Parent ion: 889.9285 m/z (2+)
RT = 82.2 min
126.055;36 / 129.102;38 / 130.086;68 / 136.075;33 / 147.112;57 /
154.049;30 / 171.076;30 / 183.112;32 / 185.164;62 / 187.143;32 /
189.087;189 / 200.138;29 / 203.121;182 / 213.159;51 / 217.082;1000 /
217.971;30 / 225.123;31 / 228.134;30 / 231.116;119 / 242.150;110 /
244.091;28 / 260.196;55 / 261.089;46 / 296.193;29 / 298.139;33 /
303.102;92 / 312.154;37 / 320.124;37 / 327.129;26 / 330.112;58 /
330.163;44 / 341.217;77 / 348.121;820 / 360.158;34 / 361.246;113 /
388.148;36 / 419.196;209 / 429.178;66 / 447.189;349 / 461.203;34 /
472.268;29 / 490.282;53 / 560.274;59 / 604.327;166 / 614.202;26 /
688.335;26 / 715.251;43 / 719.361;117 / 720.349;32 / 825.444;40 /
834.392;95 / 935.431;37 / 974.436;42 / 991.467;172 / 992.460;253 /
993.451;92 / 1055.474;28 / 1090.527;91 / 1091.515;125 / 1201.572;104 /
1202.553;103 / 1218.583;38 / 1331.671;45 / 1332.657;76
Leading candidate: SEMVIQVGTN[+0.9840]DNETIK, probability 95%
Modifications: deamidation on N10 | Calculated monoisotopic mass: 1777.8404 Da | Order not fixed by the main ion series: S1-E2
Peak identities: 217.08 is b2 | 348.12 is b3 | 447.19 is b4 | 992.46 is y9 | 419.20 is a4 | 189.09 is a2 | 203.12 is internal-MV-CO | 604.33 is y5 | 1091.52 is y10 | 231.12 is internal-MV | 719.36 is y6 | 361.25 is y3 | 242.15 is internal-IQ | 1201.57 is y11-H2O | 1202.55 is y11-NH3 | 834.39 is y7 | 341.22 is internal-VIQ | 1332.66 is y12 | 130.09 is y1-NH3 | 429.18 is b4-H2O | 185.16 is internal-VI-CO | 560.27 is b5 | 330.11 is b3-H2O | 147.11 is y1 | 260.20 is y2 | 490.28 is y4 | 213.16 is internal-VI | 261.09 is internal-EM | 974.44 is y9-H2O | 129.10 is y1-H2O | 320.12 is a3 | 935.43 is y8 | 360.16 is internal-EMV | 228.13 is internal-QV | 200.14 is internal-QV-CO | 472.27 is y4-H2O | 244.09 is internal-NE | 688.34 is b6

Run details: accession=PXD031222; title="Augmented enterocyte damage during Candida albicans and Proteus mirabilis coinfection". Organisms in this study: Candida albicans and Proteus mirabilis HI4320. Conditions of this sample: strain: HI4320; medium: KBM cell culture medium; treatment: none (unconditioned medium); time: 5 h. The digest was prepared with trypsin. The mass spectrometer was Q Exactive HF.